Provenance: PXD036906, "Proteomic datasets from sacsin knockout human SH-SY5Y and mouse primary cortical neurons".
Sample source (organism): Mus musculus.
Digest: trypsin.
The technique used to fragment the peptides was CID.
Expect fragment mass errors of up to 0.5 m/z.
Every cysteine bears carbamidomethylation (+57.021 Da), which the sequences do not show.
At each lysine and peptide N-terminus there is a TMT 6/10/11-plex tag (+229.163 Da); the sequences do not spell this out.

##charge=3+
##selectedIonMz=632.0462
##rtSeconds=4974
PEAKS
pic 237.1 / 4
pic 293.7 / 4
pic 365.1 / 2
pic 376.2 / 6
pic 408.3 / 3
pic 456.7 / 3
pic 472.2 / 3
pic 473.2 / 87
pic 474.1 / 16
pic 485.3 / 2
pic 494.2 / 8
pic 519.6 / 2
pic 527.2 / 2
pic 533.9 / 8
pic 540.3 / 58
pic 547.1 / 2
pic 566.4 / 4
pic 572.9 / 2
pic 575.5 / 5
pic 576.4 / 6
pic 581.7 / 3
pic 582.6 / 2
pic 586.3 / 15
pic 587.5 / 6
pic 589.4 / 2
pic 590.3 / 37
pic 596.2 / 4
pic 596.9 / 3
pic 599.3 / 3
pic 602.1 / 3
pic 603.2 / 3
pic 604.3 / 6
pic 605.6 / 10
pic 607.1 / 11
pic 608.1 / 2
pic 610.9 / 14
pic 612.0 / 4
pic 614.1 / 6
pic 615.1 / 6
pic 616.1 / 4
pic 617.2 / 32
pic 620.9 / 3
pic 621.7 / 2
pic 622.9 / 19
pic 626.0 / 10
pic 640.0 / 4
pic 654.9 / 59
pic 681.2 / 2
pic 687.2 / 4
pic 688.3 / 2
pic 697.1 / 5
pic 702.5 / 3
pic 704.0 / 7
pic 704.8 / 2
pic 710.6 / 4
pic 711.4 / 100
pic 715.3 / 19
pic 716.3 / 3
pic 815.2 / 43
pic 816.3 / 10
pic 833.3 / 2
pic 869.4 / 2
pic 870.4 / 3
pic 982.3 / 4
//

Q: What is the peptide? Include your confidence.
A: LALCQPPGLELPK
Confidence in the match: firm

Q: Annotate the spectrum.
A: y1 = 376.2, b6^2+ = 456.7, y2 = 473.2, y2 isotope = 474.1, b3 = 527.2, y8^2+ = 540.3, y3 = 586.3, b9^2+ = 590.3, y9^2+ = 604.3, prec-H2O^3+ = 626.0, b10^2+ = 654.9, b11^2+ = 711.4, y4 = 715.3, y4 isotope = 716.3, b5 = 815.2, b5 isotope = 816.3